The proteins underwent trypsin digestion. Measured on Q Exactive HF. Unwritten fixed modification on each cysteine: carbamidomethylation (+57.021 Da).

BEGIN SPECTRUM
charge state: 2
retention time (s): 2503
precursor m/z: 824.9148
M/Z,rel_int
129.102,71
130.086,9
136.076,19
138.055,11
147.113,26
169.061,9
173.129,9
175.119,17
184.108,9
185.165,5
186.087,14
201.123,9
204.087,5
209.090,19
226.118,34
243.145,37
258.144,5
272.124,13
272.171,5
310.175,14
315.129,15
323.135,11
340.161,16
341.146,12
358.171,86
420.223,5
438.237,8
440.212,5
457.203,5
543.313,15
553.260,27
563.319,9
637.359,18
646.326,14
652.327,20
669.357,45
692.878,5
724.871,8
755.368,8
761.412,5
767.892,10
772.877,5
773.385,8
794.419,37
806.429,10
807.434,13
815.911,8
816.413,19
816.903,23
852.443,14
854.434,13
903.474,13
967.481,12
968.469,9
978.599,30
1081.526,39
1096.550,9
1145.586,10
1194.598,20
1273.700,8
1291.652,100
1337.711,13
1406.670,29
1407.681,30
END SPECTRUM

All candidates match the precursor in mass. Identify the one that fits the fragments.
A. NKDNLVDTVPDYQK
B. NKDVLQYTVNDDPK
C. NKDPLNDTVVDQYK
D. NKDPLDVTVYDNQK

C, which is NKDPLNDTVVDQYK. Counting the matched b and y ions gives 10 for A, 7 for B, 16 for C and 10 for D.

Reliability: very strong
Fragment assignments: 129.10 is y1-18, 130.09 is y1-17, 136.08 is immonium Y, 147.11 is y1, 173.13 is int(TV-28), 201.12 is int(TV), 226.12 is b2-17, 243.15 is b2, 310.18 is y2, 340.16 is b3-18, 341.15 is b3-17, 358.17 is b3, 420.22 is y3-18, 438.24 is y3, 440.21 is int(DPLN), 553.26 is y4, 646.33 is y11^2+, 652.33 is y5, 767.89 is y13^2+, 815.91 is parent-18^2+, 852.44 is y7, 967.48 is y8, 1081.53 is y9, 1096.55 is b10, 1194.60 is y10, 1291.65 is y11, 1406.67 is y12, 1407.68 is y12 13C